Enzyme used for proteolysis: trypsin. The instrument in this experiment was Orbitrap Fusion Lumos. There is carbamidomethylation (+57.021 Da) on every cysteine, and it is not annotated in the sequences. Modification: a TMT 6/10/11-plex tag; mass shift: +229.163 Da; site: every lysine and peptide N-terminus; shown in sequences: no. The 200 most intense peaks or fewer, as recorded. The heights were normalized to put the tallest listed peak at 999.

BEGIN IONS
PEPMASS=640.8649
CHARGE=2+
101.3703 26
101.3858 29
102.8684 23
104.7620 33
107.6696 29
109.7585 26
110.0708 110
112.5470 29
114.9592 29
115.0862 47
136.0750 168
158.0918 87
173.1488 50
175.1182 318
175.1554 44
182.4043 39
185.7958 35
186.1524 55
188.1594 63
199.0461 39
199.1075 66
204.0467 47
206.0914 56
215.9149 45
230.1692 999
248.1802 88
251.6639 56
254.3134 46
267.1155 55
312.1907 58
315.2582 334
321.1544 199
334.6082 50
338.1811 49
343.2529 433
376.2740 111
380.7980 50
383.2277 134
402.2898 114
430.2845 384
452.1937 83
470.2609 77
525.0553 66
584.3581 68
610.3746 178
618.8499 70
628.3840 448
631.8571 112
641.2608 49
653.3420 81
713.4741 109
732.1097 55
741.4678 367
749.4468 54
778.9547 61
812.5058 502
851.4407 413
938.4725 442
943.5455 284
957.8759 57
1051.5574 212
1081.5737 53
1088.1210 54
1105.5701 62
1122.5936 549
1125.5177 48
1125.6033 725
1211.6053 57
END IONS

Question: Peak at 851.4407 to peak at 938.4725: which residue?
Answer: Gap: 87.0318 | Match: serine (S) | Residue mass: 87.0320

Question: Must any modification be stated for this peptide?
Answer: Negative.

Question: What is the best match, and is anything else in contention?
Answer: LSPTLAMYR 99%

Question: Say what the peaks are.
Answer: y1 = 175.1182, y2 = 338.1811, y5 = 653.3420, y7 = 851.4407, y8 = 938.4725, b1 = 343.2529, b2 = 430.2845, b4 = 628.3840, b5 = 741.4678, b6 = 812.5058, b7 = 943.5455, y1-NH3 = 158.0918, y2-NH3 = 321.1544, y3-NH3 = 452.1937, b4-H2O = 610.3746, a1 = 315.2582, a2 = 402.2898, a5 = 713.4741, p-H2O^2 = 631.8571, PT internal = 199.1075, PTL internal = 312.1907, PTLA internal = 383.2277, imm. Y = 136.0750, whole tag = 230.1692

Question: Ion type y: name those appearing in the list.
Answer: y1, y2, y5, y7 and y8.

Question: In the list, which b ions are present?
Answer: b1, b2, b4, b5, b6 and b7.